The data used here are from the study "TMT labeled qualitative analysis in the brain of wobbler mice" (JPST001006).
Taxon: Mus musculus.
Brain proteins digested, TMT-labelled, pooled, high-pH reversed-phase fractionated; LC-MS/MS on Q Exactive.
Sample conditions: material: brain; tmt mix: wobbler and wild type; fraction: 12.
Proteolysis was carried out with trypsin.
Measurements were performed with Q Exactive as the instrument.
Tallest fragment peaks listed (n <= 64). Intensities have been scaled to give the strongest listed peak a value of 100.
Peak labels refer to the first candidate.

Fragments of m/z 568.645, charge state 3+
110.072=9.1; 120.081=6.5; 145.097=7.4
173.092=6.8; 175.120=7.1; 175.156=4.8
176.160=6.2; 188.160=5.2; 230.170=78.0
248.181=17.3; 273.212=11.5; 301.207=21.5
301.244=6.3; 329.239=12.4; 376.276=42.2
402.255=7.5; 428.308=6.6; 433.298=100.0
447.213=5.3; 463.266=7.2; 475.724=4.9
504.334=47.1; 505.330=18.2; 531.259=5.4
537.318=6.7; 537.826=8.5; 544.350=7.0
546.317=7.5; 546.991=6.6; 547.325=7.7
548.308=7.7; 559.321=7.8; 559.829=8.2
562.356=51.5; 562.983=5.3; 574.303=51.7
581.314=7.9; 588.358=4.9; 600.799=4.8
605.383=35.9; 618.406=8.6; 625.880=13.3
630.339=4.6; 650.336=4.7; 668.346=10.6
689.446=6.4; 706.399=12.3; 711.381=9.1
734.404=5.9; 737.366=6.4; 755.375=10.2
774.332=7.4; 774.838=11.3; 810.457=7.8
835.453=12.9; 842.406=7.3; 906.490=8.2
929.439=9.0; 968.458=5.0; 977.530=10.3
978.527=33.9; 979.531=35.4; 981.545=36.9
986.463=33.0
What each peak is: 376.276: y1 +K(+229.16) | 433.298: y2 +G | 504.334: y3 +A | 605.383: y4 +T | 581.314: b3 +(+229.16)-YST | 668.346: b4 +S | 755.375: b5 +S | 842.406: b6 +S | 929.439: b7 +S | 986.463: b8 +G | 588.358: y4-NH3 | 650.336: b4-H2O | 737.366: b5-H2O | 968.458: b8-H2O | 230.170: tag ion
Peptide: (+229.16)-YSTSSSSGLTAGK(+229.16), probability 0.99
Modified residues: a TMT 6/10/11-plex tag on the N-terminus and a TMT 6/10/11-plex tag on K13; Formula: C67[13C]8H124N16[15N]2O26; Theoretical neutral mass: 1702.9143 Da; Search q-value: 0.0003; Neutral mass: 1702.913 Da; Residues whose order the peaks leave open: Y1-T3